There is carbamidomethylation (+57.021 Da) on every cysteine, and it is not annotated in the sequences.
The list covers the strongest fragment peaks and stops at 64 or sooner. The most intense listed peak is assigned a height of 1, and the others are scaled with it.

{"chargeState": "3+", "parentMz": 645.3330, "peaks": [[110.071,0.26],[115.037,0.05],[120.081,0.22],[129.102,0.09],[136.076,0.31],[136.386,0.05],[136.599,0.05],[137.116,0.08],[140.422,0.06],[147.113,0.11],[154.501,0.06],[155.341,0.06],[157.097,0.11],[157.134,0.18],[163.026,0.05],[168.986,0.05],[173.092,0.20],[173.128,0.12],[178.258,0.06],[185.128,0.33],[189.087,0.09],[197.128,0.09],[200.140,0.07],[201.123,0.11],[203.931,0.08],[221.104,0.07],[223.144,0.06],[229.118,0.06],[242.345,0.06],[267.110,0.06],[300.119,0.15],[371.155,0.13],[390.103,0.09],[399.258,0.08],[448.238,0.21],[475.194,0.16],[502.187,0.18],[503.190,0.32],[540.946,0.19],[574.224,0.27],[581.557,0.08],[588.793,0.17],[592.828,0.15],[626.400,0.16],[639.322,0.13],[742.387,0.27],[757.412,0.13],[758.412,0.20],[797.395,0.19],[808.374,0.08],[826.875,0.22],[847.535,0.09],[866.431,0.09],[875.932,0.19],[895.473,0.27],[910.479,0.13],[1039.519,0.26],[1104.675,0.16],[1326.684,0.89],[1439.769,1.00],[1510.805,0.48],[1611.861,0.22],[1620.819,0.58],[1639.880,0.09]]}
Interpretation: ALEHAFQLEHIMDLTR(+10), probability 0.99
Share of listed intensity explained: 33% | Residues whose order the peaks leave open: A1-L2, A5-Q7, I11-D13, L14-R16
Fragment assignments:
110.071 immonium H
120.081 immonium F
157.134 a2
185.128 b2
399.258 y3
448.238 y7^2
540.946 y13^3
588.793 b10^2
639.322 prec-H2O^3
742.387 y12^2
758.412 y6
797.395 b7
866.431 b15-H2O^2
895.473 y7
910.479 b8
1039.519 b9
1620.819 y13

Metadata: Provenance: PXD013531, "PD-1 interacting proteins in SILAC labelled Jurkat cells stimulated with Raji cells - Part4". The sample material stems from Homo sapiens. Conditions of this sample: strain: Jurkat T cells with heavy-labelled Raji B cells; material: PD-1-OST affinity-purified complexes from cell lysate; extract: Strep-Tactin affinity purification. Digestion of the proteins employed trypsin. The instrument used was Orbitrap Fusion Lumos. Fragments with a clear isotope pattern were recalculated as singly charged ions.